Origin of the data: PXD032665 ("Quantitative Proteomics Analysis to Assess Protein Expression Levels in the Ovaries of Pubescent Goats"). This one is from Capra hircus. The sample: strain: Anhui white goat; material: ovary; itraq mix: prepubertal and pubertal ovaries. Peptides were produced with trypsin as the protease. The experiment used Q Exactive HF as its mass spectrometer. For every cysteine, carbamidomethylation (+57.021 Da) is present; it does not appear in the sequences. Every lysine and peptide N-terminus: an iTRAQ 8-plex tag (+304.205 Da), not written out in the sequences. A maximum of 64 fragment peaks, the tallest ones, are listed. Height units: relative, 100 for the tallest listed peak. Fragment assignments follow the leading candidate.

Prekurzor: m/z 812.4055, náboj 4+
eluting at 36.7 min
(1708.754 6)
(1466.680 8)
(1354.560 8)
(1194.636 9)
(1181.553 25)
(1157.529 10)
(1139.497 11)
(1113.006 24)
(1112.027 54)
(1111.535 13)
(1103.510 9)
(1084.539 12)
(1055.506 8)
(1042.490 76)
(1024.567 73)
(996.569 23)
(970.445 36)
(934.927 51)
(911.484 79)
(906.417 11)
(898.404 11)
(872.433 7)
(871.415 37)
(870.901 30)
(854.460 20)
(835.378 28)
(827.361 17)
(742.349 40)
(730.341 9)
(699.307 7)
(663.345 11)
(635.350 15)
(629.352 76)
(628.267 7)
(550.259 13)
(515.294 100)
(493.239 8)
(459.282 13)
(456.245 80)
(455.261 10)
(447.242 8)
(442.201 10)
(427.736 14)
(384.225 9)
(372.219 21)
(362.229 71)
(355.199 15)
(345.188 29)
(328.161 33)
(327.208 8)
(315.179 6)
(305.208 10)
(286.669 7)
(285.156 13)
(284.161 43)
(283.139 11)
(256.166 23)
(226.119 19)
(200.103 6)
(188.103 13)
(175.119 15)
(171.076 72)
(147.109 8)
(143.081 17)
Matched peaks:
mz,ion
175.12,y1 +R
345.19,y3 +P(+15.99)G
515.29,y5 +GL
871.42,y9
493.24,y10++ +N
1042.49,y11 +G
1157.53,y12 +D
742.35,y15++ +P(+15.99)GR
835.38,y17++ +GE
870.90,y18++ +A
906.42,y19++ +A
934.93,y20++ +G
970.45,y21++ +A
1055.51,y23++ +GL
1112.03,y24++ +P(+15.99)
362.23,b1 +G
459.28,b2 +P
629.35,b4 +P(+15.99)G
854.46,b6 +PQ
911.48,b7 +G
1024.57,b8 +L
1194.64,b10 +P(+15.99)G
328.16,y3-NH3
1139.50,y12-H2O
1466.68,y15-NH3
1103.51,y24-NH3++
143.08,AA internal
171.08,P(+15.99)G internal
200.10,AGA internal
226.12,PQ internal
283.14,GPQ internal
284.16,GLP(+15.99) internal
355.20,P(+15.99)GLA internal
442.20,P(+15.99)GRD internal
550.26,PP(+15.99)GPQG internal
Ranking:
- GPP(+15.99)GPQGLP(+15.99)GLAGAAGEP(+15.99)GRDGNPGSDGLP(+15.99)GR, 0.75
Observed mass: 3245.593 Da